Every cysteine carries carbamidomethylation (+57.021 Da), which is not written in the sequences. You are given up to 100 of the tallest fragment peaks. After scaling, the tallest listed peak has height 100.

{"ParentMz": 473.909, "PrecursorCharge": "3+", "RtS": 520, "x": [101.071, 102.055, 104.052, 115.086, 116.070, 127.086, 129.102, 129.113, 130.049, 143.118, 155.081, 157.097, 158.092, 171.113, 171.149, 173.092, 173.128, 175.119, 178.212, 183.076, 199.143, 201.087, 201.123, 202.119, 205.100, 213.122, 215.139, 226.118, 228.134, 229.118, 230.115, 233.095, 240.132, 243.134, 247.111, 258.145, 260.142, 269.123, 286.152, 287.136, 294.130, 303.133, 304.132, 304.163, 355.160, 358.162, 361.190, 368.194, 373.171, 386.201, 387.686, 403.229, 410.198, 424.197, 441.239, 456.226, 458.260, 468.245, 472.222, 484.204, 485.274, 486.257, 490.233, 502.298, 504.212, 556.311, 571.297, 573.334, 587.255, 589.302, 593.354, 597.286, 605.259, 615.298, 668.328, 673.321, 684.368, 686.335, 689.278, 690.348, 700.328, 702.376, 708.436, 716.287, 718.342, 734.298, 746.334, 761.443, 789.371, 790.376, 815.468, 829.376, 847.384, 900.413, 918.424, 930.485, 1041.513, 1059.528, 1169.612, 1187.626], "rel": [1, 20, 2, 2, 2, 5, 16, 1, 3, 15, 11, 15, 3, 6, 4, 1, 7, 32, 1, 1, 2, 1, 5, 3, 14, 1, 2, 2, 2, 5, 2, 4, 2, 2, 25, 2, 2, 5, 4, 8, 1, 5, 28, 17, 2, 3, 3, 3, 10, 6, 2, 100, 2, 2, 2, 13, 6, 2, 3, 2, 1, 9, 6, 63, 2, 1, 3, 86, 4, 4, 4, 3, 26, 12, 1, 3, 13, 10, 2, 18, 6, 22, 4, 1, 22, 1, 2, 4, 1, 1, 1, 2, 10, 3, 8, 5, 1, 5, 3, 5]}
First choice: TMKEDLEAVVER [0.99]
Elemental formula: C59H102N16O22S; Observed mass: 1418.705 Da
Fragment matches: 102.055: immonium E; 104.052: immonium M; 129.113: immonium R; 143.118: int AV-CO; 158.092: y1-NH3; 171.113: int AV; 171.149: int VV-CO; 173.092: int EA-CO; 175.119: y1; 183.076: int EA-H2O; 199.143: int VV; 201.087: int EA; 201.123: int DL-CO; 202.119: y3²⁺; 205.100: a2; 215.139: int LE-CO; 229.118: int DL; 233.095: b2; 240.132: int KE-H2O; 243.134: int LE; 258.145: int KE; 260.142: int MK; 286.152: y2-H2O; 287.136: y2-NH3; 294.130: b5-H2O²⁺; 303.133: b5²⁺; 304.163: y2; 355.160: int KED-H2O; 358.162: int EDL; 361.190: b3; 373.171: int KED; 386.201: y3-NH3; 403.229: y3; 424.197: b7²⁺; 472.222: b4-H2O; 485.274: y4-NH3; 486.257: int KEDL; 490.233: b4; 502.298: y4; 504.212: int MKED; 556.311: y5-NH3; 573.334: y5; 605.259: b5; 684.368: y6-H2O; 690.348: a6; 700.328: b6-H2O; 702.376: y6; 718.342: b6; 815.468: y7; 829.376: b7-H2O; 847.384: b7; 900.413: b8-H2O; 918.424: b8; 930.485: y8; 1041.513: y9-H2O; 1059.528: y9; 1169.612: y10-H2O; 1187.626: y10

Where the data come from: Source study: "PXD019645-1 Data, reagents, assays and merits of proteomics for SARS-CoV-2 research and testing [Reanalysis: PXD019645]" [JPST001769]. Digest: trypsin. Data were collected on Orbitrap Fusion Lumos.